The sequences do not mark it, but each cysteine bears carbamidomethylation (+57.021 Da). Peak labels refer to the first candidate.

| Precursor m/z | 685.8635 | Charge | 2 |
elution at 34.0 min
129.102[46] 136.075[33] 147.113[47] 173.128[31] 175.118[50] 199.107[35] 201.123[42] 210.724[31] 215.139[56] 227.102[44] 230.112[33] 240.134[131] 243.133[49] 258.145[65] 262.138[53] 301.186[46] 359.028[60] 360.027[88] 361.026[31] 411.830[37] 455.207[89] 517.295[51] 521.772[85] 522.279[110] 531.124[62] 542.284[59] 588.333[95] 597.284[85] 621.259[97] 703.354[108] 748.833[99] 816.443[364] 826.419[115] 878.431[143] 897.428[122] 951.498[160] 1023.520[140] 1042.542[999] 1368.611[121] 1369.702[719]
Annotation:
mz,ion
147.113,y1 +K
262.138,y2 +D
517.295,y5 +ALA
588.333,y6 +A
703.354,y7 +D
816.443,y8 +L
1042.542,y10 +PE
521.772,y10(2+)
201.123,b2 +VT
258.145,b3 +G
129.102,y1-18
240.134,b3-18
173.128,a2
199.107,int PE-28
215.139,int EL-28
227.102,int PE
230.112,int TGA
243.133,int EL
597.284,int PELDAA
Potential peptides:
1. VTGAPELDAALADK 99%
Chemical formula: C59H99N15O22
Theoretical neutral mass: 1369.7089 Da
Intensity explained: 50%
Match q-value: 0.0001
From protein: NADH:ubiquinone reductase (non-electrogenic) (CHLRE_19g750547v5, A0A2K3CNE3)
Location: 549-562
Species: Chlamydomonas reinhardtii
Precursor neutral mass: 1369.712 Da
Residues whose order the peaks leave open: V1-T2, P5-E6, A10-A12

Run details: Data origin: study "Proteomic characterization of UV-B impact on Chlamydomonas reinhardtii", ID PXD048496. Material from Chlamydomonas reinhardtii was analysed. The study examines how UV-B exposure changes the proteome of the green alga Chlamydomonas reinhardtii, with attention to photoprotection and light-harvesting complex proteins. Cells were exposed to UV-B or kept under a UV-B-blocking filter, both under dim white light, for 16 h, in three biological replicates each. Sample conditions: material: cells, membrane-enriched pellet; treatment: UV-B; time: 16 h; medium: High Salt Medium. Digestion enzyme: trypsin. MS instrument: Q Exactive HF.